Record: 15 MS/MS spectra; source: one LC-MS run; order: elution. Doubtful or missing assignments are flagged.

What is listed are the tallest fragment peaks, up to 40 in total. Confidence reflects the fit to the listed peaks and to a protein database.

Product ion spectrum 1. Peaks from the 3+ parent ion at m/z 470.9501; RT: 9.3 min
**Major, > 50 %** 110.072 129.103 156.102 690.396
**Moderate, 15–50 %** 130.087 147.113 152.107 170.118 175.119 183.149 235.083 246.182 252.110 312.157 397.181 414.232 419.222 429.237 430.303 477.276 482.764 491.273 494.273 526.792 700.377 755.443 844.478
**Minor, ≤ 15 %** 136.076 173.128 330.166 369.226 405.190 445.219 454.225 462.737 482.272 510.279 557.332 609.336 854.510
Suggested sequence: K(lac)VEKVTSHAIVK (confidence 80%); else KVEK(lac)VTSHAIVK (confidence 5%); else anything else (confidence 15%)
From protein: Neurofilament medium polypeptide (Nefm, P08553)
Peak labels, assuming the first:
- 147.113: y1
- 246.182: y2
- 430.303: y4
- 755.443: y7
- 854.510: y8
- 429.237: b3
- 557.332: b4
- 844.478: b7
- 491.273: b8 2+
- 526.792: b9 2+
- 129.103: y1-H2O
- 130.087: y1-NH3
- 414.232: b7-NH3 2+
- 482.272: b8-H2O 2+
- 482.764: b8-NH3 2+
- 173.128: a1
- 397.181: internal-TSHA
- 110.072: immonium H

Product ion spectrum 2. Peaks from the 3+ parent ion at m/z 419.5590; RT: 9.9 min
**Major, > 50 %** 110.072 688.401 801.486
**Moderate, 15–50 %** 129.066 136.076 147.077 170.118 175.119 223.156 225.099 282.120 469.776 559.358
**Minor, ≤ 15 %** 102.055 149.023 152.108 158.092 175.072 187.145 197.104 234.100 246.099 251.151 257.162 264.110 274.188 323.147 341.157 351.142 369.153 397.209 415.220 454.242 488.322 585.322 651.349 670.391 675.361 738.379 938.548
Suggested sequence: SSGSHLEAK(hib)VR (confidence 90%)
Explained intensity: 79%
Backbone bonds with an ion: 9 of 10
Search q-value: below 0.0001
From protein: Voltage-gated monoatomic cation channel TMEM109 (Tmem109, Q3UBX0)
Peak labels:
- 175.119: y1
- 274.188: y2
- 488.322: y3
- 559.358: y4
- 688.401: y5
- 801.486: y6
- 938.548: y7
- 469.776: y7 2+
- 585.322: y10 2+
- 175.072: b2
- 158.092: y1-NH3
- 257.162: y2-NH3
- 670.391: y5-H2O
- 147.077: a2
- 197.104: internal-SH-CO
- 223.156: internal-HL-CO
- 225.099: internal-SH
- 251.151: internal-HL
- 264.110: internal-GSH-H2O
- 282.120: internal-GSH
- 369.153: internal-SGSH
- 397.209: internal-EAK(hib)-H2O
- 415.220: internal-EAK(hib)
- 102.055: immonium E
- 110.072: immonium H

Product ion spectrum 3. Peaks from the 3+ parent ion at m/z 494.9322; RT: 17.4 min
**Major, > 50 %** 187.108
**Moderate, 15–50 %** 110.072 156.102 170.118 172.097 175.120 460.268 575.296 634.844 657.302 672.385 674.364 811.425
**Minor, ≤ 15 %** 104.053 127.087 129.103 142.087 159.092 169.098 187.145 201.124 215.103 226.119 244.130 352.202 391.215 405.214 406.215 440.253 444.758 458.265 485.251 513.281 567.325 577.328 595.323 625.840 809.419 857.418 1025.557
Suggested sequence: DVDKK(hib)HVDWVR (confidence 90%)
Explained intensity: 65%
Backbone bonds with an ion: 8 of 10
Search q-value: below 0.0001
From protein: Adenylyl cyclase-associated protein 1 (Cap1, P40124)
Peak labels:
- 175.120: y1
- 460.268: y3
- 575.296: y4
- 674.364: y5
- 811.425: y6
- 406.215: y6 2+
- 1025.557: y7
- 513.281: y7 2+
- 577.328: y8 2+
- 634.844: y9 2+
- 215.103: b2
- 809.419: b6
- 405.214: b6 2+
- 625.840: y9-H2O 2+
- 187.108: a2
- 244.130: internal-DK
- 352.202: internal-K(hib)H
- 458.265: internal-DKK(hib)
- 595.323: internal-DKK(hib)H
- 110.072: immonium H
- 159.092: immonium W

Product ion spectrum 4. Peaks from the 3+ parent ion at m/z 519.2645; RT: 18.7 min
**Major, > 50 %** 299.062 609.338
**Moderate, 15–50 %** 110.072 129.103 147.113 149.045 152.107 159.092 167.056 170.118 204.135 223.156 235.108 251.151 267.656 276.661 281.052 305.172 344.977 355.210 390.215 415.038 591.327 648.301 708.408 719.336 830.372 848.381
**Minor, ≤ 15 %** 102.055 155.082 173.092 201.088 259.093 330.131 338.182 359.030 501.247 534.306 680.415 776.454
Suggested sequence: HLSK(hib)GVEAEEWGK (confidence 90%)
Explained intensity: 64%
Backbone bonds with an ion: 10 of 12
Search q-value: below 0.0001
Peak labels:
- 147.113: y1
- 204.135: y2
- 390.215: y3
- 648.301: y5
- 719.336: y6
- 848.381: y7
- 251.151: b2
- 338.182: b3
- 276.661: b4 2+
- 609.338: b5
- 305.172: b5 2+
- 708.408: b6
- 129.103: y1-H2O
- 501.247: y4-H2O
- 830.372: y7-H2O
- 534.306: b4-H2O
- 267.656: b4-H2O 2+
- 591.327: b5-H2O
- 223.156: a2
- 680.415: a6
- 173.092: internal-EA-CO
- 201.088: internal-EA
- 259.093: internal-EE
- 330.131: internal-EAE
- 102.055: immonium E
- 110.072: immonium H
- 159.092: immonium W

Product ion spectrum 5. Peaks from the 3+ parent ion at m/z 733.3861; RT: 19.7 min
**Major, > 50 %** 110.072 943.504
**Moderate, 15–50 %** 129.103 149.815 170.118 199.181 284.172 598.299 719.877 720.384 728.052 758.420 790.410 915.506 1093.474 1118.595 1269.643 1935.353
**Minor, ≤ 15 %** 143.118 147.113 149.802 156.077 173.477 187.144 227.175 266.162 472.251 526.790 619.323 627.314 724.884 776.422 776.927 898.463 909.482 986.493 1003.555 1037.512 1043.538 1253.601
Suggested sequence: ILYRPDGQHDGK(hib)LFSTHK (confidence 85%); else anything else (confidence 15%)
Explained intensity: 57%
Backbone bonds with an ion: 9 of 17
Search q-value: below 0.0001
From protein: Contactin-1 (Cntn1, P12960)
Peak labels:
- 147.113: y1
- 284.172: y2
- 472.251: y4
- 619.323: y5
- 1003.555: y8
- 1118.595: y9
- 986.493: y16 2+
- 227.175: b2
- 758.420: b6
- 943.504: b8
- 598.299: b10 2+
- 790.410: b13 2+
- 129.103: y1-H2O
- 266.162: y2-H2O
- 898.463: b15-H2O 2+
- 199.181: a2
- 915.506: a8
- 110.072: immonium H

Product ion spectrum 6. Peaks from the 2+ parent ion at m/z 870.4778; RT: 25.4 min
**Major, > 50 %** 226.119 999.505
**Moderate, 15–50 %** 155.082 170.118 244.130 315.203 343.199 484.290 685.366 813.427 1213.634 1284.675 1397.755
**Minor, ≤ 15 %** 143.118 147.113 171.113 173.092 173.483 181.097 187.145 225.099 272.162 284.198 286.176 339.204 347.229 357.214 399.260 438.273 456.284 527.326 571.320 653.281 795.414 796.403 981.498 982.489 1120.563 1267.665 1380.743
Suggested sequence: ATAVLAK(hib)WQNSHSIK (confidence 90%)
Explained intensity: 88%
Backbone bonds with an ion: 12 of 14
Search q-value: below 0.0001
Peak labels:
- 147.113: y1
- 347.229: y3
- 484.290: y4
- 571.320: y5
- 685.366: y6
- 813.427: y7
- 999.505: y8
- 1213.634: y9
- 1284.675: y10
- 1397.755: y11
- 173.092: b2
- 244.130: b3
- 343.199: b4
- 456.284: b5
- 527.326: b6
- 795.414: y7-H2O
- 796.403: y7-NH3
- 981.498: y8-H2O
- 982.489: y8-NH3
- 1267.665: y10-NH3
- 1380.743: y11-NH3
- 155.082: b2-H2O
- 226.119: b3-H2O
- 438.273: b5-H2O
- 315.203: a4
- 143.118: internal-AV-CO
- 171.113: internal-AV
- 225.099: internal-SH
- 272.162: internal-TAV
- 284.198: internal-AVL
- 286.176: internal-AK(hib)
- 399.260: internal-LAK(hib)

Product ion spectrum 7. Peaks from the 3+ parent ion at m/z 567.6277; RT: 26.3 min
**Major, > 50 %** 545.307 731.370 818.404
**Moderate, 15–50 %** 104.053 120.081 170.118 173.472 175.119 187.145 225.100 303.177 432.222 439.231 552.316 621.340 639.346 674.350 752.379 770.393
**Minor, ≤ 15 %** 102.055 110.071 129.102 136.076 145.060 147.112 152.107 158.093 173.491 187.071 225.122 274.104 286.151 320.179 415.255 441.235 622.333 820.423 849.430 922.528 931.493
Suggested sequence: SHK(hib)LSMLSGELEQR (confidence 90%)
Explained intensity: 76%
Backbone bonds with an ion: 12 of 13
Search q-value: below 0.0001
From protein: Coiled-coil domain-containing protein 92 (Ccdc92, Q8VDN4)
Peak labels:
- 175.119: y1
- 303.177: y2
- 432.222: y3
- 545.307: y4
- 674.350: y5
- 731.370: y6
- 818.404: y7
- 931.493: y8
- 225.100: b2
- 439.231: b3
- 552.316: b4
- 639.346: b5
- 320.179: b5 2+
- 770.393: b6
- 158.093: y1-NH3
- 286.151: y2-NH3
- 621.340: b5-H2O
- 752.379: b6-H2O
- 145.060: internal-SG
- 187.071: internal-GE
- 274.104: internal-SGE
- 415.255: internal-K(hib)LS
- 102.055: immonium E
- 104.053: immonium M
- 110.071: immonium H

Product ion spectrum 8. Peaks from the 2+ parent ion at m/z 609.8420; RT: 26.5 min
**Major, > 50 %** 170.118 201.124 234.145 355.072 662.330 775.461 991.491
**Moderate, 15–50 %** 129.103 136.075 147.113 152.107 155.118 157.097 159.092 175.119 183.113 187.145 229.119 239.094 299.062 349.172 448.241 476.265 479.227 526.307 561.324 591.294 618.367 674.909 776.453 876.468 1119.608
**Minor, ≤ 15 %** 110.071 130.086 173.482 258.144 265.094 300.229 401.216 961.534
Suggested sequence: VGTWK(hib)LVDSK (confidence 90%)
Explained intensity: 31%
Backbone bonds with an ion: 9 of 9
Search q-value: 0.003
From protein: Fatty acid-binding protein, heart (Fabp3, P11404)
Peak labels:
- 147.113: y1
- 234.145: y2
- 349.172: y3
- 448.241: y4
- 561.324: y5
- 775.461: y6
- 961.534: y7
- 1119.608: y9
- 157.097: b2
- 258.144: b3
- 130.086: y1-NH3
- 129.103: a2
- 159.092: immonium W

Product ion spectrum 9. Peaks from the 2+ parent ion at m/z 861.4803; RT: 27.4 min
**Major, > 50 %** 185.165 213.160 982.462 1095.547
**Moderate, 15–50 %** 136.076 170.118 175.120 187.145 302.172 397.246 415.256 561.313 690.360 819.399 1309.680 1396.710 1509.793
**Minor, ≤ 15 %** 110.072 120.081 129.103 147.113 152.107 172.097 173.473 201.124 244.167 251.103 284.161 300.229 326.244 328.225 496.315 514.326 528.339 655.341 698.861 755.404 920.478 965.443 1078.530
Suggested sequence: LVLSK(hib)LYEEGSNKR (confidence 90%)
Explained intensity: 81%
Backbone bonds with an ion: 9 of 13
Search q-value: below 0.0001
From protein: Proteasome subunit alpha type-3 (Psma3, O70435)
Peak labels:
- 175.120: y1
- 561.313: y5
- 690.360: y6
- 819.399: y7
- 982.462: y8
- 1095.547: y9
- 1309.680: y10
- 655.341: y10 2+
- 1396.710: y11
- 698.861: y11 2+
- 1509.793: y12
- 755.404: y12 2+
- 213.160: b2
- 326.244: b3
- 965.443: y8-NH3
- 1078.530: y9-NH3
- 185.165: a2
- 201.124: internal-LS
- 284.161: internal-SK(hib)-H2O
- 300.229: internal-K(hib)L-CO
- 302.172: internal-SK(hib)
- 328.225: internal-K(hib)L
- 397.246: internal-LSK(hib)-H2O
- 415.256: internal-LSK(hib)
- 514.326: internal-VLSK(hib)
- 528.339: internal-LSK(hib)L
- 136.076: immonium Y

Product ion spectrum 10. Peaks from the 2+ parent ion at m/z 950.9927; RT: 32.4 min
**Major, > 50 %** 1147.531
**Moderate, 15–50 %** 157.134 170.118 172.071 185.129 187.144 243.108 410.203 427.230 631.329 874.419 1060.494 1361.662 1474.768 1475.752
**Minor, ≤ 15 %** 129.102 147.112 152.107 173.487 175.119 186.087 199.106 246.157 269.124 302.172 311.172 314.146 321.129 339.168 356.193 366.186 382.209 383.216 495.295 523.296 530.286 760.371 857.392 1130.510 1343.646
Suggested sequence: AIGNALK(hib)SWNETFHAR (confidence 90%)
Explained intensity: 74%
Backbone bonds with an ion: 13 of 15
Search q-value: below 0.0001
From protein: ATP synthase peripheral stalk subunit d, mitochondrial (Atp5pd, Q9DCX2)
Peak labels:
- 175.119: y1
- 246.157: y2
- 383.216: y3
- 530.286: y4
- 631.329: y5
- 760.371: y6
- 874.419: y7
- 1060.494: y8
- 1147.531: y9
- 1361.662: y10
- 185.129: b2
- 356.193: b4
- 427.230: b5
- 366.186: y3-NH3
- 857.392: y7-NH3
- 1130.510: y9-NH3
- 1343.646: y10-H2O
- 339.168: b4-NH3
- 410.203: b5-NH3
- 157.134: a2
- 172.071: internal-GN
- 186.087: internal-NA
- 243.108: internal-GNA
- 302.172: internal-K(hib)S

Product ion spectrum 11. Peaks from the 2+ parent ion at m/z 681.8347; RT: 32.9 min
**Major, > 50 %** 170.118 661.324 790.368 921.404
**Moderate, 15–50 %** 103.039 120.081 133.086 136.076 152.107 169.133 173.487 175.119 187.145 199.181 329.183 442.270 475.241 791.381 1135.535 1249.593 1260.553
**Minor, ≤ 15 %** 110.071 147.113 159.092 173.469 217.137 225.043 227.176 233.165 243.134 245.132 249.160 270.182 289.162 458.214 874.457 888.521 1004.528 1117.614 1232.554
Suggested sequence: INK(hib)MEWWNR (confidence 90%)
Explained intensity: 45%
Backbone bonds with an ion: 8 of 8
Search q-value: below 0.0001
From protein: Nuclear migration protein nudC (Nudc, O35685)
Peak labels:
- 175.119: y1
- 289.162: y2
- 475.241: y3
- 661.324: y4
- 790.368: y5
- 921.404: y6
- 1135.535: y7
- 1249.593: y8
- 442.270: b3
- 458.214: y3-NH3
- 1232.554: y8-NH3
- 329.183: internal-NK(hib)
- 159.092: immonium W

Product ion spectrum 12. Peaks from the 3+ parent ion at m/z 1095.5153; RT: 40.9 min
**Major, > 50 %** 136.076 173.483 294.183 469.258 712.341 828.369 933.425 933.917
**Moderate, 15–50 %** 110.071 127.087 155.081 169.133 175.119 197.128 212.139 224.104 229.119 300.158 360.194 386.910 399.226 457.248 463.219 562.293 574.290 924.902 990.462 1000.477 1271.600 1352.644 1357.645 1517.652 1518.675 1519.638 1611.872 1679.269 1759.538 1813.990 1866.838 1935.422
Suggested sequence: no peptide assigned

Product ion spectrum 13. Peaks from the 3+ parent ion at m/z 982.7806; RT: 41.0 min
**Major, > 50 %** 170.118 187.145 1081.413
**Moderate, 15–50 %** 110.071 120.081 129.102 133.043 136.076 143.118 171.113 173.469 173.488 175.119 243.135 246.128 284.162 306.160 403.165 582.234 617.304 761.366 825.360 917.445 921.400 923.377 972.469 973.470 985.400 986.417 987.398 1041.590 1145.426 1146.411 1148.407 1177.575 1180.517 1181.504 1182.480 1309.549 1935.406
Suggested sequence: AVAGDASESALLK(hib)C(cam)IEVC(cam)C(cam)GSVM(ox)EMR isolated at M+1 (confidence 40%); else anything else (confidence 60%)
Peak labels:
- 175.119: y1
- 306.160: y2
- 582.234: y4
- 825.360: y7
- 985.400: y8
- 1145.426: y9
- 171.113: b2
- 972.469: b11
- 761.366: y7-CH4SO
- 921.400: y8-CH4SO
- 143.118: a2
- 403.165: internal-C(cam)IE
- 133.043: immonium C(cam)
- 973.470: b11 13C

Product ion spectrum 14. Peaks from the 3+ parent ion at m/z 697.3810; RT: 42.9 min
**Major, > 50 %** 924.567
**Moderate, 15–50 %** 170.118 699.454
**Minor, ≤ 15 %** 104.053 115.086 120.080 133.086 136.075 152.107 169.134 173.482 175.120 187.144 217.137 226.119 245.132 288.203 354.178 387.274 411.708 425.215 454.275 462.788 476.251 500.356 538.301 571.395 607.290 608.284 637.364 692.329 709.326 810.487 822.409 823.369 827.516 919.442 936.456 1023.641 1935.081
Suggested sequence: IMESFK(hib)NMVPQQALVIR (confidence 90%)
Explained intensity: 76%
Backbone bonds with an ion: 13 of 16
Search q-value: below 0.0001
Peak labels:
- 175.120: y1
- 288.203: y2
- 387.274: y3
- 500.356: y4
- 571.395: y5
- 699.454: y6
- 827.516: y7
- 924.567: y8
- 462.788: y8 2+
- 1023.641: y9
- 245.132: b2
- 608.284: b5
- 822.409: b6
- 411.708: b6 2+
- 936.456: b7
- 810.487: y7-NH3
- 454.275: y8-NH3 2+
- 217.137: a2
- 226.119: internal-PQ
- 354.178: internal-PQQ
- 425.215: internal-PQQA
- 476.251: internal-FK(hib)N
- 538.301: internal-PQQAL
- 607.290: internal-FK(hib)NM
- 104.053: immonium M
- 120.080: immonium F

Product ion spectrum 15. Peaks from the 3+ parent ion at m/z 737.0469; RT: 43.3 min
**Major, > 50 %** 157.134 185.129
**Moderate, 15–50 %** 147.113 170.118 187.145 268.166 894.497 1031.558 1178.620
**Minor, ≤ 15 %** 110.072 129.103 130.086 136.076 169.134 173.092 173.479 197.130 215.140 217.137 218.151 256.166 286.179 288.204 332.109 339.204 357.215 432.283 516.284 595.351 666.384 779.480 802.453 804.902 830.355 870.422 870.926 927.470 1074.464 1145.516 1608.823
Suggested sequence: AIATLMSDEVFHDIAYK(hib)AK (confidence 90%)
Explained intensity: 79%
Backbone bonds with an ion: 13 of 18
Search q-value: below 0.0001
From protein: Electrogenic sodium bicarbonate cotransporter 1 (Slc4a4, O88343)
Peak labels:
- 147.113: y1
- 218.151: y2
- 432.283: y3
- 595.351: y4
- 666.384: y5
- 894.497: y7
- 1031.558: y8
- 516.284: y8 2+
- 1178.620: y9
- 804.902: y13 2+
- 870.422: y14 2+
- 185.129: b2
- 256.166: b3
- 357.215: b4
- 129.103: y1-H2O
- 130.086: y1-NH3
- 339.204: b4-H2O
- 157.134: a2
- 173.092: internal-AT
- 187.145: internal-TL-CO
- 197.130: internal-TL-H2O
- 215.140: internal-TL
- 286.179: internal-K(hib)A
- 332.109: internal-SDE
- 110.072: immonium H
- 136.076: immonium Y
- 870.926: y14 2+ 13C

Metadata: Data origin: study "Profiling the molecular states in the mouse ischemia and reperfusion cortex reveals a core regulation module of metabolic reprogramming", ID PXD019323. Derived from Mus musculus. Cleaved with trypsin. Acquisition details: instrument Q Exactive Plus, fragmentation HCD.